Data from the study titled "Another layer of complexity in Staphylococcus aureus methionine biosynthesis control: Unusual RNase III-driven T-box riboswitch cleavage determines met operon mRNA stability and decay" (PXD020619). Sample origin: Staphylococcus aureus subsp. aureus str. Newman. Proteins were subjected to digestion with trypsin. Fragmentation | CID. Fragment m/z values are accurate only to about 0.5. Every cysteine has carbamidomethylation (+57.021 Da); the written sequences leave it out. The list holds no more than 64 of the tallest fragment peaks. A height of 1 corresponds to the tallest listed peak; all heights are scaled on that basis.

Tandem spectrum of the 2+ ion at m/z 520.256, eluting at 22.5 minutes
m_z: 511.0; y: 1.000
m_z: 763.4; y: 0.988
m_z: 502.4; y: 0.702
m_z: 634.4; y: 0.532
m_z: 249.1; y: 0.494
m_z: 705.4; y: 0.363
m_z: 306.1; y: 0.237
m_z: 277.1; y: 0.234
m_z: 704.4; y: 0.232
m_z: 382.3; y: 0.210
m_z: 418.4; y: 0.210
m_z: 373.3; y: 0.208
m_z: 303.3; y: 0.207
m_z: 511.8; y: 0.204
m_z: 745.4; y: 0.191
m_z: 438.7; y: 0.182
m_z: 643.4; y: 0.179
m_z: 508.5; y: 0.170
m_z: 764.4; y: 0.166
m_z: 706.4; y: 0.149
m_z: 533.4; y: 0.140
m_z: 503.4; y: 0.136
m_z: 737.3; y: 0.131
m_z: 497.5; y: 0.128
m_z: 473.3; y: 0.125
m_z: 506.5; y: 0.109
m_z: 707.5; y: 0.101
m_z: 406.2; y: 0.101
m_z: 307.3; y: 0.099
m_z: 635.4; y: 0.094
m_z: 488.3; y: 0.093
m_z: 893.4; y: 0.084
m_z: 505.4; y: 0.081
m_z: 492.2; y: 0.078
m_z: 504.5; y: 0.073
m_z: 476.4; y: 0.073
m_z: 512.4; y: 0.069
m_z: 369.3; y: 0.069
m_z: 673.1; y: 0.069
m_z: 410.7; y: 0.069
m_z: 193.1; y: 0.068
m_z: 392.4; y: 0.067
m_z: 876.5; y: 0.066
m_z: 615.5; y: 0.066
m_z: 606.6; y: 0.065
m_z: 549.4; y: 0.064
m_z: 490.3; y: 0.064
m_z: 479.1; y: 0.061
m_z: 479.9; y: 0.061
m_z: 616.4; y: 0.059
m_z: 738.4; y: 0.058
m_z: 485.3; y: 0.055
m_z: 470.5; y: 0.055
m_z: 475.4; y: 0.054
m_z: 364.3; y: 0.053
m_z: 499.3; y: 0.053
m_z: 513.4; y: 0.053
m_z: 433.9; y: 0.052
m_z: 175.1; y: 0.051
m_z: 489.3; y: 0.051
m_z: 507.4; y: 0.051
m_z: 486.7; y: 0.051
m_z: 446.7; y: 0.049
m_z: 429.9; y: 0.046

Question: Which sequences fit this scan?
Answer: YLETDDRK (confidence 99%)

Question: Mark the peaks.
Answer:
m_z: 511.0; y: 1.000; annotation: p-H2O++
m_z: 763.4; y: 0.988; annotation: y6
m_z: 502.4; y: 0.702; annotation: none
m_z: 634.4; y: 0.532; annotation: y5
m_z: 249.1; y: 0.494; annotation: a2
m_z: 705.4; y: 0.363; annotation: none
m_z: 306.1; y: 0.237; annotation: none
m_z: 277.1; y: 0.234; annotation: b2
m_z: 704.4; y: 0.232; annotation: none
m_z: 382.3; y: 0.210; annotation: y6++
m_z: 418.4; y: 0.210; annotation: y3
m_z: 373.3; y: 0.208; annotation: none
m_z: 303.3; y: 0.207; annotation: y2
m_z: 511.8; y: 0.204; annotation: none
m_z: 745.4; y: 0.191; annotation: y6-H2O
m_z: 438.7; y: 0.182; annotation: none
m_z: 643.4; y: 0.179; annotation: none
m_z: 508.5; y: 0.170; annotation: none
m_z: 764.4; y: 0.166; annotation: y6 iso1
m_z: 706.4; y: 0.149; annotation: none
m_z: 533.4; y: 0.140; annotation: y4
m_z: 503.4; y: 0.136; annotation: none
m_z: 737.3; y: 0.131; annotation: b6
m_z: 497.5; y: 0.128; annotation: none
m_z: 473.3; y: 0.125; annotation: none
m_z: 506.5; y: 0.109; annotation: none
m_z: 707.5; y: 0.101; annotation: none
m_z: 406.2; y: 0.101; annotation: b3
m_z: 307.3; y: 0.099; annotation: none
m_z: 635.4; y: 0.094; annotation: y5 iso1
m_z: 488.3; y: 0.093; annotation: none
m_z: 893.4; y: 0.084; annotation: b7
m_z: 505.4; y: 0.081; annotation: none
m_z: 492.2; y: 0.078; annotation: none
m_z: 504.5; y: 0.073; annotation: none
m_z: 476.4; y: 0.073; annotation: none
m_z: 512.4; y: 0.069; annotation: none
m_z: 369.3; y: 0.069; annotation: none
m_z: 673.1; y: 0.069; annotation: none
m_z: 410.7; y: 0.069; annotation: none
m_z: 193.1; y: 0.068; annotation: none
m_z: 392.4; y: 0.067; annotation: none
m_z: 876.5; y: 0.066; annotation: none
m_z: 615.5; y: 0.066; annotation: none
m_z: 606.6; y: 0.065; annotation: none
m_z: 549.4; y: 0.064; annotation: none
m_z: 490.3; y: 0.064; annotation: none
m_z: 479.1; y: 0.061; annotation: none
m_z: 479.9; y: 0.061; annotation: none
m_z: 616.4; y: 0.059; annotation: none
m_z: 738.4; y: 0.058; annotation: b6 iso1
m_z: 485.3; y: 0.055; annotation: none
m_z: 470.5; y: 0.055; annotation: none
m_z: 475.4; y: 0.054; annotation: none
m_z: 364.3; y: 0.053; annotation: none
m_z: 499.3; y: 0.053; annotation: none
m_z: 513.4; y: 0.053; annotation: none
m_z: 433.9; y: 0.052; annotation: none
m_z: 175.1; y: 0.051; annotation: none
m_z: 489.3; y: 0.051; annotation: none
m_z: 507.4; y: 0.051; annotation: none
m_z: 486.7; y: 0.051; annotation: none
m_z: 446.7; y: 0.049; annotation: none
m_z: 429.9; y: 0.046; annotation: none